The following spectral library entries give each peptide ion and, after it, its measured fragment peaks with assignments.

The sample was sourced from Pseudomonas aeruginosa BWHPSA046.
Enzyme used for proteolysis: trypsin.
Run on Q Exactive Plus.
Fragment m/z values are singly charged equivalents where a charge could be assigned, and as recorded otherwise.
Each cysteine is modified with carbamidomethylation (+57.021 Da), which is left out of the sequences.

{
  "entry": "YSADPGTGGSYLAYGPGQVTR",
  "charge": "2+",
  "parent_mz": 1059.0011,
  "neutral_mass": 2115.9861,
  "mz": [175.1205, 215.4759, 251.1037, 276.1674, 284.8993, 327.1676, 432.2083, 437.1682, 440.5619, 657.3663, 692.2845, 714.3904, 831.9197, 832.4076, 840.9164, 877.4532, 948.4901, 1061.5742, 1169.5145, 1224.6410, 1225.6606, 1311.6614, 1368.6859, 1425.7126, 1526.7740, 1680.8282, 1834.8730, 2026.6925],
  "rel": [11, 6, 12, 6, 6, 7, 21, 18, 6, 29, 8, 78, 21, 12, 100, 34, 39, 35, 8, 17, 8, 13, 13, 41, 12, 67, 8, 8],
  "ion": ["y1+", "", "b2+", "y2+", "", "", "", "b4+", "", "y6+", "b7+", "y7+", "y17-H2O++", "y17-NH3++", "y17++", "y8+", "y9+", "y10+", "b12+", "y11+", "", "y12+", "y13+", "y14+", "y15+", "y17+", "", ""]
}
Assignment confidence: confident, 99%

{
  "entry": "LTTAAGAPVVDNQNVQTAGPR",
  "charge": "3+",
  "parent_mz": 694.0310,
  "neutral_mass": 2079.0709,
  "mz": [147.0766, 159.0919, 169.1338, 175.1192, 185.0923, 186.0876, 197.1283, 215.1390, 235.1441, 246.1563, 298.1767, 329.1929, 359.1208, 400.2319, 411.2256, 478.1939, 501.2781, 503.2593, 506.1927, 550.3000, 560.2798, 568.3088, 586.3243, 617.2998, 629.3371, 634.2764, 635.2795, 659.3492, 663.8417, 728.4068, 739.3774, 822.4065, 842.4416, 892.4225, 970.4997, 1071.4777, 1084.5488, 1182.5286, 1199.5686, 1298.6342],
  "rel": [11, 11, 20, 17, 7, 9, 19, 19, 13, 18, 16, 24, 18, 12, 9, 11, 29, 14, 9, 15, 100, 21, 11, 10, 77, 7, 9, 46, 7, 29, 15, 19, 57, 10, 11, 8, 14, 14, 23, 12],
  "ion": ["", "", "", "y1+", "", "", "b2-H2O+", "b2+", "", "", "b3-H2O+", "y3+", "", "y4+", "PVVD internal", "", "y5+", "", "", "", "", "b7-H2O+", "b7+", "", "y6+", "", "", "", "", "y7+", "y14-NH3++", "", "y8+", "", "y9+", "", "y10+", "", "y11+", "y12+"]
}
Assignment confidence: confident, 99%